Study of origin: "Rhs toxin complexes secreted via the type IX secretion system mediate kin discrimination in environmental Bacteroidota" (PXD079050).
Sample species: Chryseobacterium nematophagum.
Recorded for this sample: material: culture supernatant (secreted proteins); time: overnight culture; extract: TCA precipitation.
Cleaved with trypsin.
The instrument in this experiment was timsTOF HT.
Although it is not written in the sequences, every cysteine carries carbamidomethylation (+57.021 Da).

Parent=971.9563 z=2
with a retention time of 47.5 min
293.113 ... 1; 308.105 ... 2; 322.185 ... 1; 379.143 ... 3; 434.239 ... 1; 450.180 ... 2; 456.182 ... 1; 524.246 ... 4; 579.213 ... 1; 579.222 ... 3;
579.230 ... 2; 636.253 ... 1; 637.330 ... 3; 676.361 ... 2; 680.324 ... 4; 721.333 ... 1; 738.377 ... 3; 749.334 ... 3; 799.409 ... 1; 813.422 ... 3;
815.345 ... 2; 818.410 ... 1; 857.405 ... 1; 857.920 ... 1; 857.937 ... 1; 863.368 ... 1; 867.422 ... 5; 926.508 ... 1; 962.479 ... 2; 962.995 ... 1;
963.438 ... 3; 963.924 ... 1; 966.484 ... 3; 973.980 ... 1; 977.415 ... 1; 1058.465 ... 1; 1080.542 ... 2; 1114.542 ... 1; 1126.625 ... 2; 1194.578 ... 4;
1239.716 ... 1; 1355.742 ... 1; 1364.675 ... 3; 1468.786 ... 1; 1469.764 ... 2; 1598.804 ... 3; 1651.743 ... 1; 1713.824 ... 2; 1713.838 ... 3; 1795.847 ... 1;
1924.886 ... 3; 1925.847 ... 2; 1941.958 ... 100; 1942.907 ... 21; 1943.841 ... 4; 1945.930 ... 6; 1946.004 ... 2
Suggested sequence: FCAAEGLNNVETLSDFR
Confidence: 0.99
Other candidates: nothing close
Mods: only the fixed ones
Calculated monoisotopic mass: 1941.8891 Da
Share of listed intensity explained: 22%
Cleavages seen: 14 of 16
Organism: Chryseobacterium nematophagum
Residues the ladder does not order: S14-D15, F16-R17
Ions assigned: 322.19 (y2), 524.25 (y4), 637.33 (y5), 738.38 (y6), 867.42 (y7), 966.48 (y8), 1080.54 (y9), 1194.58 (y10), 1364.68 (y12), 818.41 (y15^2), 1795.85 (y16), 308.11 (b2), 379.14 (b3), 450.18 (b4), 579.22 (b5), 636.25 (b6), 749.33 (b7), 863.37 (b8), 977.42 (b9), 1058.47 (b10-18), 721.33 (a7), 963.44 (precursor-17^2)